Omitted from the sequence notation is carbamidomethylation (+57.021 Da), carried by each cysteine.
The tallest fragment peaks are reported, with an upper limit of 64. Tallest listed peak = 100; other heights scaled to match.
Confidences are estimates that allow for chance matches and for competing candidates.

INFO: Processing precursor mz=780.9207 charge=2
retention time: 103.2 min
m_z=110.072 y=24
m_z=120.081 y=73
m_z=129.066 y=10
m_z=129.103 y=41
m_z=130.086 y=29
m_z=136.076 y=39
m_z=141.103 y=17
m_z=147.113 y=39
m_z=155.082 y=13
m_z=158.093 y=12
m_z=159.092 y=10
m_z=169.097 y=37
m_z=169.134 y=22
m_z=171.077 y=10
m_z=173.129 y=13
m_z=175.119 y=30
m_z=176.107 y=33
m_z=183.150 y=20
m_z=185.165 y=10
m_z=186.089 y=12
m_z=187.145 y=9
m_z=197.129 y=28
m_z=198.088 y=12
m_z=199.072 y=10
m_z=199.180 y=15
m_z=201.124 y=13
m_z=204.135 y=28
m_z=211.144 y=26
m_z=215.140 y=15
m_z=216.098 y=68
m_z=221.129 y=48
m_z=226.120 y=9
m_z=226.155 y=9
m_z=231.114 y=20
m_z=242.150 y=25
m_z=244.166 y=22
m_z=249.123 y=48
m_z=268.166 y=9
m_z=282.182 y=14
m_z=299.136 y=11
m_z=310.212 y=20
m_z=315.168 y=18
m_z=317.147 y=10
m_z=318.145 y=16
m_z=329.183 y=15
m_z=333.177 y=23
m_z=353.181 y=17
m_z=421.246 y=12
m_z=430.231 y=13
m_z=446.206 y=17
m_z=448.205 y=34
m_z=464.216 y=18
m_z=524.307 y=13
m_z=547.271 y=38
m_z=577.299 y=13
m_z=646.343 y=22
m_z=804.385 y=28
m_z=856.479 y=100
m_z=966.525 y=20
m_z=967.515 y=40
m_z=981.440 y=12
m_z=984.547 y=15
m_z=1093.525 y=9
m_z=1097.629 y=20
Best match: FTSQIQPIVVDEGK, near certain, 99%
Mods: none
Elemental formula: C70H113N17O23
Theoretical neutral mass: 1559.8195 Da
Intensity explained: 65%
Bond coverage: 10 of 13
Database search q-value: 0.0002
Protein's organism: Caenorhabditis elegans
Observed mass: 1559.827 Da
Residues the ladder does not order: F1-T2, S3-Q4, P7-I8
Fragment matches: y1 147.11; y2 204.14; y3 333.18; y4 448.21; y5 547.27; y6 646.34; y8 856.48; y9 984.55; y10 1097.63; b2 249.12; b4 464.22; b5 577.30; y1-H2O 129.10; y1-NH3 130.09; y3-H2O 315.17; y9-H2O 966.53; y9-NH3 967.52; b2-H2O 231.11; b3-H2O 318.15; b4-H2O 446.21; a2 221.13; int. PI-CO 183.15; int. SQ-H2O 198.09; int. PI 211.14; int. SQ 216.10; int. QP 226.12; int. QI 242.15; int. TSQ-H2O 299.14; int. PIV 310.21; int. TSQ 317.15; int. SQI 329.18; int. TSQI 430.23; int. PIVVD 524.31; Imm-F 120.08

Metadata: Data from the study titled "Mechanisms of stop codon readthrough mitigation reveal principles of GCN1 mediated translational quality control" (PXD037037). Organisms in this study: Caenorhabditis elegans and Homo sapiens. Enzyme: trypsin. Peptides were fragmented with HCD and the spectra were recorded on Q Exactive HF.